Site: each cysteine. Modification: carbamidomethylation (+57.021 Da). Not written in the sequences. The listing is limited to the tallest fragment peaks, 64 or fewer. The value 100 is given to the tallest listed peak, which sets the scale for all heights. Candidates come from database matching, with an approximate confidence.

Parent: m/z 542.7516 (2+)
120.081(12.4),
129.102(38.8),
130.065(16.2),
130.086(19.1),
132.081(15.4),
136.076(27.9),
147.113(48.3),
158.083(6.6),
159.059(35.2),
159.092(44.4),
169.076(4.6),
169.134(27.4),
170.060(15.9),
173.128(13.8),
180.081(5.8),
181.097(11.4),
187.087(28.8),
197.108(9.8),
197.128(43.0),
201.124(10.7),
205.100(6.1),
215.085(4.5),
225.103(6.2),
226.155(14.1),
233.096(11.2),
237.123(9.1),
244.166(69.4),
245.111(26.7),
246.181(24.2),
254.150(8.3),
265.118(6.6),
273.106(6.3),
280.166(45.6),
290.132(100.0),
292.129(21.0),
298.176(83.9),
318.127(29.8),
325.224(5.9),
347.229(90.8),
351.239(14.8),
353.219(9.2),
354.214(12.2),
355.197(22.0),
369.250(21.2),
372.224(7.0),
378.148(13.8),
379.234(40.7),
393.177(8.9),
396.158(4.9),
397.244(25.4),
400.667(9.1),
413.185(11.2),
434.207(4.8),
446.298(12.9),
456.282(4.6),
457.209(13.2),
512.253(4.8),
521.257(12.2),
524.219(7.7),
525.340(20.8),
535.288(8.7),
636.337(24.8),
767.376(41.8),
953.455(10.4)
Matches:
1) MWMTYQPK	99%
PTMs: none | Calculated monoisotopic mass: 1083.4882 Da | Mass error: +0.4 ppm | Intensity explained: 40% | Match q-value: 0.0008
Fragment assignments:
129.102	y1-H2O
130.086	y1-NH3
136.076	imm. Y
147.113	y1
159.092	imm. W
226.155	y2-H2O
244.166	y2
290.132	a2
318.127	b2
354.214	y3-H2O
355.197	y3-NH3
372.224	y3
378.148	internal MTY-H2O
393.177	internal TYQ
396.158	internal MTY
524.219	internal MTYQ
535.288	y4
636.337	y5
767.376	y6
953.455	y7

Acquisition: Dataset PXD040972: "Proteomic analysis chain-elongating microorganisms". Sample conditions: organism: Clostridium kluyveri-dominated enrichment culture; material: cell pellet; medium: mineral medium. The protease here was trypsin. Peptides were fragmented with HCD and the spectra were recorded on Q Exactive.